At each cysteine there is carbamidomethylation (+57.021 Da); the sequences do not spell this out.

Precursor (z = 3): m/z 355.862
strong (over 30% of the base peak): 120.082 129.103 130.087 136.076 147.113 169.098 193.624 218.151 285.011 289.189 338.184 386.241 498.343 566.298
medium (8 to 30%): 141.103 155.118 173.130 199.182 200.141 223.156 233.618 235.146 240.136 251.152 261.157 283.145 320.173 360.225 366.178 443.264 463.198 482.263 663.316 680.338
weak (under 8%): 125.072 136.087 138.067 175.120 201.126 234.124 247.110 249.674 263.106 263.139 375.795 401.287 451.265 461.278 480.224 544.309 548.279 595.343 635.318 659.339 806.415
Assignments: 129.10 = y1-H2O; 147.11 = y1; 218.15 = y2; 193.62 = y4++; 338.18 = b3; 386.24 = y4; 289.19 = y3; 566.30 = b5; 130.09 = y1-NH3; 169.10 = PA internal; 251.15 = LH internal; 320.17 = b3-H2O; 366.18 = HID internal; 240.14 = PAA internal; 173.13 = a2; 223.16 = LH-CO internal; 141.10 = PA-CO internal; 680.34 = b6; 663.32 = b6-NH3; 200.14 = y2-H2O; 201.13 = b2; 451.27 = b4; 480.22 = HIDN internal; 548.28 = b5-H2O
Match: SLHIDNPAAK [99%]
Modified residues: none
Formula: C46H76N14O15
Share of listed intensity explained: 61%
Bond coverage: 8 of 9
Protein: T-complex protein 1 subunit beta (CCT2, Q940P8)
Order taken from the database: S1-L2

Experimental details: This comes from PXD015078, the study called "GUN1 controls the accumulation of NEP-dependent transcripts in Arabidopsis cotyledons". The sample analysed here came from Arabidopsis thaliana. Sample conditions: strain: Col-0; genotype: wild type; material: seedlings (cotyledons); treatment: none (no lincomycin); time: 6 days after sowing; extract: soluble protein fraction. Enzyme used for proteolysis: trypsin. Instrument for these spectra: Q Exactive.